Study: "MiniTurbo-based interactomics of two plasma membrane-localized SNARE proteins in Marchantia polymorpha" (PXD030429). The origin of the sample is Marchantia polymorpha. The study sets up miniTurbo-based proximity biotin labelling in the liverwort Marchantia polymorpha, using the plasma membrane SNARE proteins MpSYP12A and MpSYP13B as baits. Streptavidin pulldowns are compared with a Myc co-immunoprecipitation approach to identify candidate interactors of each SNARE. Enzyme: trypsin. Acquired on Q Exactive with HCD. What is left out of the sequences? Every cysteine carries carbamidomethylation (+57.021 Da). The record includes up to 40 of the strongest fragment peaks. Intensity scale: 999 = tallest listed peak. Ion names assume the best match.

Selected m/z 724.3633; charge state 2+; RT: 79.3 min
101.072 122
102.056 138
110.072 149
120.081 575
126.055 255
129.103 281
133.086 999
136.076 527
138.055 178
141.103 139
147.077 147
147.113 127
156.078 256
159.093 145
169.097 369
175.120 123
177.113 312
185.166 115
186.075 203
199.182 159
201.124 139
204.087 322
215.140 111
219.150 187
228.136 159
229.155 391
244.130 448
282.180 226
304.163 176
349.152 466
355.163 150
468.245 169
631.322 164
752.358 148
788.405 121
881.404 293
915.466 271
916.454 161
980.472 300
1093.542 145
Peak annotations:
175.120: y1 +R
304.163: y2 +E
752.358: y6
881.404: y7 +E
980.472: y8 +V
1093.542: y9 +L
631.322: y11(2+) +PA
355.163: b4
468.245: b5 +L
282.180: int PAL
102.056: immonium E
120.081: immonium F
Assignment: ADPALVESVFDER
Reliability: 90%
Mods: none
Formula: C63H98N16O23
Monoisotopic mass: 1446.6991 Da
Mass error: +9.0 ppm
Share of listed intensity explained: 26%
Protein: Uncharacterized protein (AXG93_593s1060, A0A176WP85)
Protein positions: 99-111
Organism: Marchantia polymorpha
Residues the ladder does not order: A1-D2, P3-A4, S8-D11